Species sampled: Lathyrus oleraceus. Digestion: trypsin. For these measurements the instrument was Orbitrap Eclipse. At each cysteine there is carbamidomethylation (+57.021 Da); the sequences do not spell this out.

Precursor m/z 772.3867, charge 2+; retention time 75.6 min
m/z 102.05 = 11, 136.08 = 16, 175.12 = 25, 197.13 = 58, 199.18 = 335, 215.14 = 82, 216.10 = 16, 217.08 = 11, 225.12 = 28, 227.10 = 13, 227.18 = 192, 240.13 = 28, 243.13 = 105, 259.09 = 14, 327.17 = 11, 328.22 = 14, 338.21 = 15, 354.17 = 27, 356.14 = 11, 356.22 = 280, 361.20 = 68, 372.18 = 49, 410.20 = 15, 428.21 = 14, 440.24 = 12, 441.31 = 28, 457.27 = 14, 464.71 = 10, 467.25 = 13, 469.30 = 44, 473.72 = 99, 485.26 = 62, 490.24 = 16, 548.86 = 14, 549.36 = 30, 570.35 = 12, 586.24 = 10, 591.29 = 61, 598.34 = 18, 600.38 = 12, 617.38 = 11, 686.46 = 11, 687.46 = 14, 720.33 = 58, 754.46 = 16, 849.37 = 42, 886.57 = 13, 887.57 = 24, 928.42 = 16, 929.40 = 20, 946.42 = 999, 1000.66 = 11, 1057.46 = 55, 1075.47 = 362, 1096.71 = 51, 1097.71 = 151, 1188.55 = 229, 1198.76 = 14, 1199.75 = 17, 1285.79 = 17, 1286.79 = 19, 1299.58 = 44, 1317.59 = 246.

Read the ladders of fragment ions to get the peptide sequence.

With m/z 772.3867 and charge 2+, the precursor has a neutral mass of 1542.759 Da.

Beginning at water plus a proton (19.018), read the y ions from the C-terminus:
y1 175.12: +156.10 = R
y2 361.20: +186.08 = W
y3 490.24: +129.04 = E
y4 591.29: +101.05 = T
y5 720.33: +129.04 = E
y6 849.37: +129.04 = E
y7 946.42: +97.05 = P
y8 1075.47: +129.05 = E
y9 1188.55: +113.08 = L/I
y10 1317.59: +129.04 = E
The last y ion falls 226.18 short of MH+, which corresponds to a gap consistent with L/I + L/I

The b ladder begins at 1.007 (a proton) and is read from the N-terminus:
b2 227.18: +226.17 = a gap consistent with L/I + L/I
b3 356.22: +129.04 = E
b4 469.30: +113.08 = L/I
b5 598.34: +129.04 = E

These steps get as far as <226.17>ELEPEETEWR, leaving the gaps open. L = Leu or Ile.

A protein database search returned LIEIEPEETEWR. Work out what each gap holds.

226.17: LI, 226.168 by calculation
Peptide mass: 1542.757 Da (calculated).

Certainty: 0.99
Fragment assignments: 175.12 [y1], 361.20 [y2], 490.24 [y3], 591.29 [y4], 720.33 [y5], 849.37 [y6], 946.42 [y7], 473.72 [y7^2], 1075.47 [y8], 1188.55 [y9], 1317.59 [y10], 227.18 [b2], 356.22 [b3], 469.30 [b4], 598.34 [b5], 928.42 [y7-H2O], 929.40 [y7-NH3], 464.71 [y7-H2O^2], 1057.46 [y8-H2O], 1299.58 [y10-H2O], 338.21 [b3-H2O], 199.18 [a2], 328.22 [a3], 441.31 [a4], 570.35 [a5], 215.14 [int. IE-CO], 225.12 [int. IE-H2O], 227.10 [int. EP], 243.13 [int. IE], 259.09 [int. EE], 354.17 [int. EIE-H2O], 356.14 [int. EPE], 372.18 [int. EIE], 485.26 [int. IEIE], 586.24 [int. PEETE], 102.05 [imm(E)]